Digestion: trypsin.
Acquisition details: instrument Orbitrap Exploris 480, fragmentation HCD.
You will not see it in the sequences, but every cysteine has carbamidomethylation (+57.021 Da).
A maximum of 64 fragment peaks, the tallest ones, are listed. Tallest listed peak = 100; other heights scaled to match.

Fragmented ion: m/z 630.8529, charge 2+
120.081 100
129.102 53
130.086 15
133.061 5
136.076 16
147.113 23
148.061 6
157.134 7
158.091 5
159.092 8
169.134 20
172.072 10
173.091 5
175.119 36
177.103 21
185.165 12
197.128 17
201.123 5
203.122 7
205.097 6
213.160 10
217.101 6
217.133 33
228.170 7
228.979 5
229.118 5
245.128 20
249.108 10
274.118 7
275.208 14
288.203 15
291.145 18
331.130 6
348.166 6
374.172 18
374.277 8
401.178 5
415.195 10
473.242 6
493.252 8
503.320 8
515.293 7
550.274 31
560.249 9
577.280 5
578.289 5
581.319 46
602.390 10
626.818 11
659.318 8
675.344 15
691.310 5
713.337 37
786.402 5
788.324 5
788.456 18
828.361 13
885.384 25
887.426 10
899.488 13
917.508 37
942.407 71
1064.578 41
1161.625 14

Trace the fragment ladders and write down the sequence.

The 2+ precursor ion, m/z 630.8529, has neutral mass 1259.691 Da.

y ions read from the C-terminal end; the starting point is water plus a proton (19.018):
y1 147.113: +128.095 = K
y2 275.208: +128.095 = K
y3 374.277: +99.069 = V
y4 503.320: +129.043 = E
y5 602.390: +99.070 = V
y6 788.456: +186.066 = W
y7 917.508: +129.052 = E
y8 1064.578: +147.070 = F
y9 1161.625: +97.047 = P
Whole peptide (MH+) minus the last y ion: 99.07 = V

b series, N-terminal residue first, counted from a proton (1.007):
b2 197.128: +196.121 = a gap that could be P + V
b4 473.242: +276.114 = a gap that could be E + F
b5 659.318: +186.076 = W
b7 887.426: +228.108 = a gap that could be D + L/I, or E + V, or M + P
Whole peptide (MH+, less water) minus the last b ion: 355.26 = an open gap

The matched sequence, VPFEWVEVKK, has a theoretical mass of 1259.691 Da.

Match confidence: 0.99
Ion assignments: 120.08 [imm F], 129.10 [y1-H2O+], 130.09 [y1-NH3+], 147.11 [y1+], 159.09 [imm W], 169.13 [a2+], 197.13 [b2+], 275.21 [y2+], 374.17 [internal PFE], 374.28 [y3+], 415.20 [internal EWV], 473.24 [b4+], 503.32 [y4+], 560.25 [internal PFEW], 581.32 [y9++], 602.39 [y5+], 659.32 [b5+], 788.46 [y6+], 887.43 [b7+], 899.49 [y7-H2O+], 917.51 [y7+], 1064.58 [y8+], 1161.63 [y9+]